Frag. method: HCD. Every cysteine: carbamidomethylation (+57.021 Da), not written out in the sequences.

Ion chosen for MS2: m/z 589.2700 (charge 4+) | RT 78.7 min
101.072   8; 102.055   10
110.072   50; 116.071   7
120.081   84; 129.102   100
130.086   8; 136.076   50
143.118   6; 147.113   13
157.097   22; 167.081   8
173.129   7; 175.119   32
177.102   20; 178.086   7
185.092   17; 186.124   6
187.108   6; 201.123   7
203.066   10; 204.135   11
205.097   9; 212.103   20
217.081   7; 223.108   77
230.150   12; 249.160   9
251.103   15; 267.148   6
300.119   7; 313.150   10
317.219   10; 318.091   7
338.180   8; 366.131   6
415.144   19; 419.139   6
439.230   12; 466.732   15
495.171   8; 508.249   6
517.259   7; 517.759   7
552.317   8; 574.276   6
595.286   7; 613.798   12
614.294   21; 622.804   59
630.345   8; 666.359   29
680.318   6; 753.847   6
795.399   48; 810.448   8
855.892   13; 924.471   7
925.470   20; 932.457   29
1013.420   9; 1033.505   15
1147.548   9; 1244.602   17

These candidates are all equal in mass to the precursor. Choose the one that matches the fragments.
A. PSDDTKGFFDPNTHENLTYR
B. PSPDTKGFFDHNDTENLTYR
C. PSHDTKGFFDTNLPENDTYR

Chosen: A (PSDDTKGFFDPNTHENLTYR).

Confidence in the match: near certain
Fragment matches: 102.055 immonium E; 110.072 immonium H; 120.081 immonium F; 136.076 immonium Y; 157.097 a2; 167.081 b2-H2O; 175.119 y1; 177.102 internal GF-CO; 185.092 b2; 186.124 internal KG; 203.066 internal SD; 205.097 internal GF; 212.103 internal PN; 217.081 internal DT; 230.150 internal TK; 300.119 b3; 313.150 internal PNT; 318.091 internal SDD; 338.180 y2; 415.144 b4; 419.139 internal SDDT; 439.230 y3; 466.732 y7²⁺; 508.249 y8-H2O²⁺; 517.259 y8²⁺; 517.759 y8²⁺ 13C; 552.317 y4; 574.276 y9²⁺; 613.798 y10-H2O²⁺; 614.294 y10-NH3²⁺; 622.804 y10²⁺; 666.359 y5; 680.318 y11²⁺; 753.847 y12²⁺; 795.399 y6; 855.892 y14²⁺; 932.457 y7; 1033.505 y8; 1147.548 y9; 1244.602 y10